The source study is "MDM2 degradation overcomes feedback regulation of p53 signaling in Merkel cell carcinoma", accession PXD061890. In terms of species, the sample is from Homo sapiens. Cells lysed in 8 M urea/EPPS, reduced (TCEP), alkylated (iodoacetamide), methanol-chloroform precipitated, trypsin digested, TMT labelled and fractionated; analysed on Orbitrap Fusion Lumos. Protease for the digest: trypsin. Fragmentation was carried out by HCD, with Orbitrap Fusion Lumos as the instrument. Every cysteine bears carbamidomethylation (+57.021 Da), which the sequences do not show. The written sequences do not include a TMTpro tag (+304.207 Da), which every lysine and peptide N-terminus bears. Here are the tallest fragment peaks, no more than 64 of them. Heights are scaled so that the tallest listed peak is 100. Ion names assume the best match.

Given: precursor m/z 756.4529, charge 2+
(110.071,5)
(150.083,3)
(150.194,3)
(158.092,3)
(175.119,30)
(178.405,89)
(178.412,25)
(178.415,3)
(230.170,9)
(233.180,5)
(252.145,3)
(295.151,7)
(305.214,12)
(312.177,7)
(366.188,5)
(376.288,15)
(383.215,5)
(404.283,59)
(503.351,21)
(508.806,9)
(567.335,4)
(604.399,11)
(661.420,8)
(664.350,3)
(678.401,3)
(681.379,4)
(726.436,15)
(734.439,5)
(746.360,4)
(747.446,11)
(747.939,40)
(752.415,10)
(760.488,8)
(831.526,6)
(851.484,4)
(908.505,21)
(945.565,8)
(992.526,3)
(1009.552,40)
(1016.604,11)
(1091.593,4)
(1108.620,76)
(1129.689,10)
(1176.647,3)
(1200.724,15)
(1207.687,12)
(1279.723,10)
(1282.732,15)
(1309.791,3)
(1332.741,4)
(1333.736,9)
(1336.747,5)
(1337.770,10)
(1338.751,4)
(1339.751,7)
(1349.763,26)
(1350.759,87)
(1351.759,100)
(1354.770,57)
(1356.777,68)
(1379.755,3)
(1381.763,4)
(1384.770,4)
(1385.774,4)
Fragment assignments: Imm-H at 110.07; y1-NH3 at 158.09; y1 at 175.12; y2-NH3 at 295.15; intact tag at 305.21; y2 at 312.18; y3-NH3 at 366.19; a1 at 376.29; y3 at 383.22; b1 at 404.28; b2 at 503.35; y5 at 567.34; b3 at 604.40; b4 at 661.42; y6-NH3 at 664.35; y6 at 681.38; prec-H2O++ at 747.45; prec-NH3++ at 747.94; y7 at 752.42; b5 at 760.49; b6 at 831.53; y8 at 851.48; y9 at 908.51; b7 at 945.57; y10-NH3 at 992.53; y10 at 1009.55; b8 at 1016.60; y11-NH3 at 1091.59; y11 at 1108.62; b9 at 1129.69; b10 at 1200.72
Plausible peptides: {"VVTGVANALAHR": "almost certain"}
Modifications: only the fixed ones; Theoretical neutral mass: 1510.8905 Da; Error: +0.5 ppm; Share of listed intensity explained: 43%; Bond coverage: 11 of 11; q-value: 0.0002; Protein: Hemoglobin fetal subunit beta (P02081); Neutral mass: 1510.891 Da; Order not shown by the fragments: none